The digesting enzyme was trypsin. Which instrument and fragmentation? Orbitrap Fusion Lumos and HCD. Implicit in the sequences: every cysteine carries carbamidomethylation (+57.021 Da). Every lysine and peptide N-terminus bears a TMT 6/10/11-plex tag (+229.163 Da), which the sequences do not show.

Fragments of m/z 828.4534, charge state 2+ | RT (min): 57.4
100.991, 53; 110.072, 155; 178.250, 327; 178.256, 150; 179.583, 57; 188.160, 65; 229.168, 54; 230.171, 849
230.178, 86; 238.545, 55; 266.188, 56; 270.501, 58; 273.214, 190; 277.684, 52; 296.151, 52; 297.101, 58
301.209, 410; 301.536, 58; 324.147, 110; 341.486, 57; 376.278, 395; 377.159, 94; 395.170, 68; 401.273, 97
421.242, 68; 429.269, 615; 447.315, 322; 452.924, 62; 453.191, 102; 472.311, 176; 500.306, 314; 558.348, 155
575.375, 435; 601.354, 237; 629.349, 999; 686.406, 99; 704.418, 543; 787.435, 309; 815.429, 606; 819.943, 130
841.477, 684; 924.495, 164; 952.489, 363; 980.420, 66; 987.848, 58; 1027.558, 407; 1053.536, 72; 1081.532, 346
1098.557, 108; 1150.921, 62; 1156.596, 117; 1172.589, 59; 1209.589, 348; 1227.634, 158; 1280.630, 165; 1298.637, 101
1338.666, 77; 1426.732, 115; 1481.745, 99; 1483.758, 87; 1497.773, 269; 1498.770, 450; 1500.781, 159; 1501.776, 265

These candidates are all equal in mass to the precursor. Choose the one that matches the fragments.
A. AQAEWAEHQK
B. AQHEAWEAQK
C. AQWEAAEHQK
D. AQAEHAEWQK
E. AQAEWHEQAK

E, namely AQAEWHEQAK.

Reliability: 99%
Annotated peaks:
629.349	b(4)
230.171	whole tag
841.477	y(5)
429.269	b(2)
815.429	b(5)
704.418	y(4)
575.375	y(3)
301.209	b(1)
1027.558	y(6)
376.278	y(1)
952.489	b(6)
1209.589	b(8)
1081.532	b(7)
447.315	y(2)
500.306	b(3)
787.435	a(5)
601.354	a(4)
273.214	a(1)
472.311	a(3)
1280.630	b(9)
924.495	a(6)
1227.634	y(8)
110.072	immonium H
558.348	y(3)-NH3
819.943	p-NH3^2
1156.596	y(7)
324.147	internal WH
453.191	internal EWH
686.406	y(4)-H2O
401.273	a(2)
377.159	internal HEQ-H2O
1338.666	y(9)-NH3
1053.536	a(7)
421.242	y(5)^2
395.170	internal HEQ
296.151	internal WH-CO